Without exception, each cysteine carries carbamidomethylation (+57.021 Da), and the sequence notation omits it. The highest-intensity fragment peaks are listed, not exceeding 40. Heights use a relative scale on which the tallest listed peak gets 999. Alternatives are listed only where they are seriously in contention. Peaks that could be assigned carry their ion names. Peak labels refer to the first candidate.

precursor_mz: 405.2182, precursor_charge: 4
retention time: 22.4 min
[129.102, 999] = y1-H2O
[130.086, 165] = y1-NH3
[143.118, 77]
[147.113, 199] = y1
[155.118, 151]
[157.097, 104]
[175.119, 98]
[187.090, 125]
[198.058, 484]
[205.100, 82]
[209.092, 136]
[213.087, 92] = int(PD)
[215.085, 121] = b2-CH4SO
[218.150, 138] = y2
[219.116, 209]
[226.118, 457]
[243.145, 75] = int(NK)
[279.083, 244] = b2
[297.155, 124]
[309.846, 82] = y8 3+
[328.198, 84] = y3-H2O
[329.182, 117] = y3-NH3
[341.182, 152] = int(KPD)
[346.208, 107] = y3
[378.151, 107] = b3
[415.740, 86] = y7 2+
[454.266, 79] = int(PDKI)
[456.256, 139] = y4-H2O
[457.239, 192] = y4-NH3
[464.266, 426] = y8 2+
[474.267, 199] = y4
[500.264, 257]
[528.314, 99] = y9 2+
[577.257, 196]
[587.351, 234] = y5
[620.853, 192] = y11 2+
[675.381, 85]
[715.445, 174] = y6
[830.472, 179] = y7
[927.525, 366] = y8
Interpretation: M[+15.9949]MVANKPDKIQQAK
Match probability: 0.50
Other candidates: MM[+15.9949]VANKPDKIQQAK (prob. 0.50)
From protein: Sorting nexin-2 (SNX2, O60749)
Residues: 434-447
Protein's organism: Homo sapiens

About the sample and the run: The sample was taken from Homo sapiens. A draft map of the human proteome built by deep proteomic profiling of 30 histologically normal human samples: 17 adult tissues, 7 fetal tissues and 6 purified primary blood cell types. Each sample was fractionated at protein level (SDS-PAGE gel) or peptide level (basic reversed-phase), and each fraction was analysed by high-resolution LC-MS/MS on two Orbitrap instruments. Conditions of this sample: clinical group: histologically normal; time: fetal; material: liver; extract: basic reversed-phase peptide fractionation; method: basic reversed-phase fractionation, LTQ Orbitrap Elite; fraction: 23. Digested with trypsin. Ion dissociation was performed by HCD.